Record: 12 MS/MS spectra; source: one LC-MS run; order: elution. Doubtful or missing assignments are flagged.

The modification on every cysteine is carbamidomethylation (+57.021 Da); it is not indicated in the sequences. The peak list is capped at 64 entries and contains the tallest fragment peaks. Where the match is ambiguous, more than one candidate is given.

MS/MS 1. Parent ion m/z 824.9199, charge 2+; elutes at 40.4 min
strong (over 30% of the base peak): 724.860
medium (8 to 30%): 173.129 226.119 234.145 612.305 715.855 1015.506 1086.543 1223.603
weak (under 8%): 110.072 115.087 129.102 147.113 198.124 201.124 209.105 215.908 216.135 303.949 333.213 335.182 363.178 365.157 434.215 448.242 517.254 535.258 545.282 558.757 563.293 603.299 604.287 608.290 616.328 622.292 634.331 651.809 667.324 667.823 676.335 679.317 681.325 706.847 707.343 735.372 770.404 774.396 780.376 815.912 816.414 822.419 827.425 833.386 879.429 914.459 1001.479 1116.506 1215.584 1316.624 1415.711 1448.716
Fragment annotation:
110.072: immonium H
129.102: y1-H2O
147.113: y1
173.129: a2
198.124: int. PQ-CO
201.124: b2
209.105: int. HA
216.135: y2-H2O
226.119: int. PQ
234.145: y2
333.213: y3
363.178: int. PQH
434.215: int. PQHA
448.242: y4
517.254: b11(2+)
535.258: y12-NH3(2+)
545.282: b5-H2O
563.293: b5
603.299: y13-H2O(2+)
612.305: y13(2+)
616.328: y6
622.292: int. PQHATS
634.331: b6
667.324: y14-H2O(2+)
667.823: y14-NH3(2+)
676.335: y14(2+)
715.855: y15-H2O(2+)
724.860: y15(2+)
735.372: b7
770.404: y8
774.396: y16(2+)
815.912: precursor-H2O(2+)
816.414: precursor-H2O(2+) iso1
822.419: b8
827.425: y9
879.429: b9
914.459: y10
1015.506: y11
1086.543: y12
1223.603: y13
1316.624: b14
1448.716: y15
Rank 1: TVPQHATSGPGPADVSK
Confidence in the match: almost certain, 99%
Monoisotopic mass: 1647.8216 Da
Cleavages seen: 14 of 16
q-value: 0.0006
Stretches of unproven order: P10-G11, P12-A13

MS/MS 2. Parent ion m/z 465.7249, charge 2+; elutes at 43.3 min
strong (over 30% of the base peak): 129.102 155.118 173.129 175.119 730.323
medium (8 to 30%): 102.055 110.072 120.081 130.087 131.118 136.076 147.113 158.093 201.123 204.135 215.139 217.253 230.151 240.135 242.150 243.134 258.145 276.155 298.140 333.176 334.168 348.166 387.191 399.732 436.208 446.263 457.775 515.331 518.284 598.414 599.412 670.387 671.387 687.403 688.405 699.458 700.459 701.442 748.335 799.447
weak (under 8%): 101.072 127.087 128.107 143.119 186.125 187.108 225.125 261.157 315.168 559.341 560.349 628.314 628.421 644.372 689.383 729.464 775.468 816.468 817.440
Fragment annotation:
102.055: immonium E
129.102: y1-H2O
130.087: y1-NH3
147.113: y1
173.129: a2
201.123: b2
258.145: y2-H2O
276.155: y2
298.140: b3
387.191: y3-H2O
518.284: y4
730.323: y6
Rank 1: SID(-18.01)DLEEK
Confidence in the match: about even, 60%
Runners-up: SIDD(-18.01)LEEK (less likely, 25%)
The site of the modification is ambiguous.

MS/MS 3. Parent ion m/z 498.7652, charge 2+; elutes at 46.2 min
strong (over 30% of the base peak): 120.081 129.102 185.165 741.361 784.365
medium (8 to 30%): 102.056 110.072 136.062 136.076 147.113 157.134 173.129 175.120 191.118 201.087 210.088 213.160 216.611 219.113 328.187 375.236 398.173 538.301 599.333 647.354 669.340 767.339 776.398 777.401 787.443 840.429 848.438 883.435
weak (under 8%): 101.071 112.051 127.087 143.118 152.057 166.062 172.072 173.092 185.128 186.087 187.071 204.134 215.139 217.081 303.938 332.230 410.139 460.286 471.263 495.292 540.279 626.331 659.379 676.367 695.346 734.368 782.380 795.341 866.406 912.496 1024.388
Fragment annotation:
129.102: y1-H2O
136.076: immonium Y
147.113: y1
185.165: a2
204.134: y2
213.160: b2
328.187: b3
375.236: y3
410.139: int. DMY
538.301: y4
669.340: y5
767.339: y6-NH3
784.365: y6
866.406: y7-NH3
883.435: y7
Rank 1: IVDMYK(+43.01)GK
Confidence in the match: highly likely, 90%
Monoisotopic mass: 995.5110 Da
Cleavages seen: 7 of 7
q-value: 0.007
Stretches of unproven order: none

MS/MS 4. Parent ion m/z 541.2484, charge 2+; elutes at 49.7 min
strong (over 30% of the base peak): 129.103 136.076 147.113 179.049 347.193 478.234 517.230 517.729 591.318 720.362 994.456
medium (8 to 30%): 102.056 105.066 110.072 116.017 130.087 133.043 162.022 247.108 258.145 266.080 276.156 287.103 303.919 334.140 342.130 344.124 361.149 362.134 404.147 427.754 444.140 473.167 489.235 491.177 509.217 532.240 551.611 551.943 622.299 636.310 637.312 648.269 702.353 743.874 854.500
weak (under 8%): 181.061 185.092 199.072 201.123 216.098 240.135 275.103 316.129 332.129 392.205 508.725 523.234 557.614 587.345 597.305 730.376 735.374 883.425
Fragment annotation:
102.056: immonium E
129.103: y1-H2O
130.087: y1-NH3
136.076: immonium Y
147.113: y1
181.061: b2-H2O
199.072: b2
247.108: int. Q(-17.03)Y-CO
258.145: y2-H2O
275.103: int. Q(-17.03)Y
276.156: y2
332.129: int. MAE
334.140: a3
344.124: b3-H2O
347.193: y3
362.134: b3
404.147: int. Q(-17.03)YE
473.167: b4-H2O
478.234: y4
491.177: b4
517.230: int. Q(-17.03)YEI
532.240: precursor-H2O(2+)
591.318: y5
702.353: y6-H2O
720.362: y6
883.425: y7
994.456: y8
Rank 1: SQ(-17.03)YEIMAEK
Confidence in the match: more likely than not, 70%

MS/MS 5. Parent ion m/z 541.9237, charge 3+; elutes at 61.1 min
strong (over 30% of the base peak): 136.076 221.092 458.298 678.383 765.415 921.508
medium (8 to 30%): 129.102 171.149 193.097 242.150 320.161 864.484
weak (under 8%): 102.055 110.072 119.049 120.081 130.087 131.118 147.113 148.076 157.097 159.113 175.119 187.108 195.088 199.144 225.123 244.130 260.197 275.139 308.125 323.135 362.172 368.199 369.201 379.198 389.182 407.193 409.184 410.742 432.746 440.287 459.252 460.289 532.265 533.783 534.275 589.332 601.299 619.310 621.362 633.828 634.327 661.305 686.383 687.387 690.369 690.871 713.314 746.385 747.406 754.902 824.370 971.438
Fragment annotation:
102.055: immonium E
110.072: immonium H
120.081: immonium F
136.076: immonium Y
171.149: a2
175.119: y1
199.144: b2
369.201: y3
532.265: y4
661.305: y5
713.314: y12(2+)
824.370: y6
971.438: y7
Rank 1: VVVN(-17.03)GNSFYEYGHR
Confidence in the match: less likely, 35%
Runners-up: VVVNGN(-17.03)SFYEYGHR (less likely, 35%)
The site of the modification is ambiguous.

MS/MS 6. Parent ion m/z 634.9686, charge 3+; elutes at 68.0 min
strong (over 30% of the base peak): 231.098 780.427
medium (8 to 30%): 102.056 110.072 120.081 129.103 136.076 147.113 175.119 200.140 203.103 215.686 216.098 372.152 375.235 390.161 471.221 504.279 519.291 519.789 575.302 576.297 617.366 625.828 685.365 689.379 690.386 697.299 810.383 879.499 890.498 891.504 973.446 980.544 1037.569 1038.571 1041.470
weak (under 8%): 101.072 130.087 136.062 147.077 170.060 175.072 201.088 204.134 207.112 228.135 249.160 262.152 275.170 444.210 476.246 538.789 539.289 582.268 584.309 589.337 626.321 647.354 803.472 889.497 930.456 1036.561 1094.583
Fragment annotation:
101.072: immonium Q
102.056: immonium E
120.081: immonium F
129.103: y1-H2O
130.087: y1-NH3
136.076: immonium Y
147.113: y1
275.170: y2
582.268: y4
584.309: b6-H2O
697.299: y5
810.383: y6
930.456: b9
973.446: y7
Rank 1: SKN(+0.98)GITQAEYIDCFQK
Confidence in the match: more likely than not, 80%

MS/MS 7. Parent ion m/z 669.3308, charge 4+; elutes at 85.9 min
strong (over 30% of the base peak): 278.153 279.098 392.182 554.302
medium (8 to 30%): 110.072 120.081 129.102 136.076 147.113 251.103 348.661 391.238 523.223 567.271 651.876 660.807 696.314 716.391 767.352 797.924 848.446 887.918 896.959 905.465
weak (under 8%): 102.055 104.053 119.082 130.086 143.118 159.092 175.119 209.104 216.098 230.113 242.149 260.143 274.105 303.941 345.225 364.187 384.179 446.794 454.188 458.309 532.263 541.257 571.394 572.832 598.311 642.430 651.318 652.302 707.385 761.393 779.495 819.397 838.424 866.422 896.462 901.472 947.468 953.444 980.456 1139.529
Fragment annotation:
102.055: immonium E
104.053: immonium M
110.072: immonium H
136.076: immonium Y
175.119: y1
209.104: b2
345.225: y3
446.794: y8(2+)
458.309: y4
571.394: y5
572.832: y10(2+)
642.430: y6
651.876: y12(2+)
707.385: y13-H2O(2+)
716.391: y13(2+)
779.495: y7
797.924: y14(2+)
848.446: y15(2+)
896.462: y16-H2O(2+)
896.959: y16-NH3(2+)
905.465: y16(2+)
Rank 1: HAM(+15.99)N(-17.03)LEAVNTYEGTHDIHALILGR
Confidence in the match: about even, 40%
Runners-up: HAM(+15.99)NLEAVN(-17.03)TYEGTHDIHALILGR (less likely, 25%)
The site of the modification is ambiguous.

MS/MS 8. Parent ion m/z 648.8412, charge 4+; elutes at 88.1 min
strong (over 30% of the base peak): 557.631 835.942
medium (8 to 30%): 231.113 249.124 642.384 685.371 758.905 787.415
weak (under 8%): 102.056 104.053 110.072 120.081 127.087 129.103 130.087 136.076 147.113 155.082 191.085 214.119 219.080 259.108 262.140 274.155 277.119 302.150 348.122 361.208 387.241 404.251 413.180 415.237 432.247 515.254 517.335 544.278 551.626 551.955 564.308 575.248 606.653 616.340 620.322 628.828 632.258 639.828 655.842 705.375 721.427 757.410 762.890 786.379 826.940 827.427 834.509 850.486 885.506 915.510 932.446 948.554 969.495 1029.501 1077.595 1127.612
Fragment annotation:
102.056: immonium E
104.053: immonium M
120.081: immonium F
127.087: int. PG-CO
129.103: y1-H2O
130.087: y1-NH3
147.113: y1
155.082: int. PG
249.124: int. EF-CO
259.108: int. EF-H2O
262.140: y2
277.119: int. EF
302.150: int. FPG
361.208: y3
415.237: int. PGFL
432.247: y4
544.278: int. PGFLE
557.631: y15(3+)
564.308: y10(2+)
606.653: y16(3+)
628.828: y11(2+)
642.384: y6
685.371: y12(2+)
757.410: y7
758.905: y13(2+)
787.415: y14(2+)
826.940: y15-H2O(2+)
827.427: y15-NH3(2+)
835.942: y15(2+)
885.506: y8
1127.612: y10
Rank 1: VLM(+15.99)EREFPGFLENQKDPLAVDK isolated at M+1
Confidence in the match: more likely than not, 80%
Runners-up: VLMEREFP(+15.99)GFLENQKDPLAVDK isolated at M+1 (less likely, 10%)
The site of the modification is ambiguous.

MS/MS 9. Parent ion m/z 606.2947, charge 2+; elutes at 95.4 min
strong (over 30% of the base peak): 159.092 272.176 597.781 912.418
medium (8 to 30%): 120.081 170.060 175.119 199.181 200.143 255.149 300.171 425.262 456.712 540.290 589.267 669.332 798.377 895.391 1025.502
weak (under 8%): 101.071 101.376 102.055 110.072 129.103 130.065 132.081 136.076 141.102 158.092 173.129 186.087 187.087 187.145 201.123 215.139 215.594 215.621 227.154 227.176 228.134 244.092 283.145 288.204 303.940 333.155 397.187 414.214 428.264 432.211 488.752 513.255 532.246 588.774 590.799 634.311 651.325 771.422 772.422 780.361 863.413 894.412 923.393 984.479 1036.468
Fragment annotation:
102.055: immonium E
110.072: immonium H
158.092: y1-NH3
159.092: immonium W
175.119: y1
228.134: int. IN
244.092: int. NE
272.176: a2
288.204: y2
300.171: b2
397.187: b3-NH3
414.214: b3
425.262: y3
456.712: y7(2+)
513.255: y8(2+)
540.290: y4
597.781: precursor-NH3(2+)
651.325: y5-H2O
669.332: y5
780.361: y6-H2O
798.377: y6
894.412: y7-H2O
895.391: y7-NH3
912.418: y7
1025.502: y8
Rank 1: WINEEDHLR
Confidence in the match: almost certain, 99%
Monoisotopic mass: 1210.5731 Da
Cleavages seen: 8 of 8
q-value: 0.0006
Stretches of unproven order: none

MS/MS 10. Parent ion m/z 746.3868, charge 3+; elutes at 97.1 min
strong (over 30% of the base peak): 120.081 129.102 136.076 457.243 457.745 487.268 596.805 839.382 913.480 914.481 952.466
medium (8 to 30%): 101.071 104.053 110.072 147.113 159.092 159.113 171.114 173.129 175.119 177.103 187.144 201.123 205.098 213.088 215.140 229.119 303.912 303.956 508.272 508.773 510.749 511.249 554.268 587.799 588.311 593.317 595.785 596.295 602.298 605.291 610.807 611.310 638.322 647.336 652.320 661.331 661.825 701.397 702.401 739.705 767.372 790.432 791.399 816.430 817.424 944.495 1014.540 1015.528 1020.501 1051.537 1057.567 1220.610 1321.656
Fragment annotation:
129.102: y1-H2O
136.076: immonium Y
147.113: y1
457.745: y8(2+)
508.272: y9(2+)
508.773: y9(2+) iso1
593.317: y11(2+)
602.298: b10-H2O(2+)
611.310: b10(2+)
661.825: b11(2+)
817.424: y7
914.481: y8
1015.528: y9
Rank 1: CYTPPLYRGITPCKPGDIK isolated at M+1
Confidence in the match: about even, 55%

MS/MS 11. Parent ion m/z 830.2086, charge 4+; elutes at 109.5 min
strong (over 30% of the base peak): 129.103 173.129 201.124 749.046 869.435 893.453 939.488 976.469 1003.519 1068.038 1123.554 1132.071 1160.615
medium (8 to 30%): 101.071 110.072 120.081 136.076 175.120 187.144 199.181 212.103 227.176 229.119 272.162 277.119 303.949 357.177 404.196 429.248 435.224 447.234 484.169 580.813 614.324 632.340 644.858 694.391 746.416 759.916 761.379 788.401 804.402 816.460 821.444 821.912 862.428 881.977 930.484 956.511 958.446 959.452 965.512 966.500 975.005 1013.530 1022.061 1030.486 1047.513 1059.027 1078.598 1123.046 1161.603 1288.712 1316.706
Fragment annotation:
101.071: immonium Q
120.081: b2-H2O(2+)
136.076: immonium Y
175.120: y1
614.324: y5-H2O
632.340: y5
746.416: b6
761.379: y6
862.428: y7
956.511: b16-H2O(2+)
958.446: y8-H2O
959.452: y8-NH3
965.512: b16(2+)
976.469: y8
1013.530: b17-NH3(2+)
1022.061: b17(2+)
1030.486: y9-NH3
1047.513: y9
1078.598: b18(2+)
Rank 1: KQLNYVQLEIDIKNETIILANTENTELR isolated at M+2
Confidence in the match: highly likely, 90%
Monoisotopic mass: 3314.7722 Da
Cleavages seen: 10 of 27
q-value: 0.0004
Stretches of unproven order: K1-V6, Q7-T16, N24-L27

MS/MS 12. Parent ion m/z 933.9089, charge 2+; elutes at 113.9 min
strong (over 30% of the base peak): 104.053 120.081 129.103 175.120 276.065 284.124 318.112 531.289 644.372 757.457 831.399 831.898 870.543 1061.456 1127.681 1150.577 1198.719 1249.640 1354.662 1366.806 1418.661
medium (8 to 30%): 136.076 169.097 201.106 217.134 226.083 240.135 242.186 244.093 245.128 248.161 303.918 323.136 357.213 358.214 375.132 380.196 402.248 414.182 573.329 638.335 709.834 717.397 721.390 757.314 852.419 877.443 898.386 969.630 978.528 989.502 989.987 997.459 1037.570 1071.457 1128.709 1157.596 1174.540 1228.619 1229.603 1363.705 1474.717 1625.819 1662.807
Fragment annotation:
104.053: immonium M
120.081: immonium F
136.076: immonium Y
175.120: y1
318.112: b3
358.214: int. PFL
709.834: y10(2+)
898.386: y6
997.459: y7-CH4SO
1061.456: y7
1174.540: y8
1354.662: y10-CH4SO
1418.661: y10
Rank 1: ADMMPFLYW(+31.99)NM(+15.99)MLR
Confidence in the match: about even, 40%

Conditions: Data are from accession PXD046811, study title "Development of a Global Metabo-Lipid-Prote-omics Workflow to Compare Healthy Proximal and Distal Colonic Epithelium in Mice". Sample origin: Mus musculus. MTBE/MeOH/NH4Cl extraction; protein pellet lysed in urea, reduced, alkylated, trypsin digested, C18 desalted; nanoLC Q Exactive HF-X, DDA, positive mode. Recorded for this sample: genotype: wild type; health: healthy. The protein sample was treated with trypsin for digestion. Acquisition details: instrument Q Exactive HF-X, fragmentation HCD.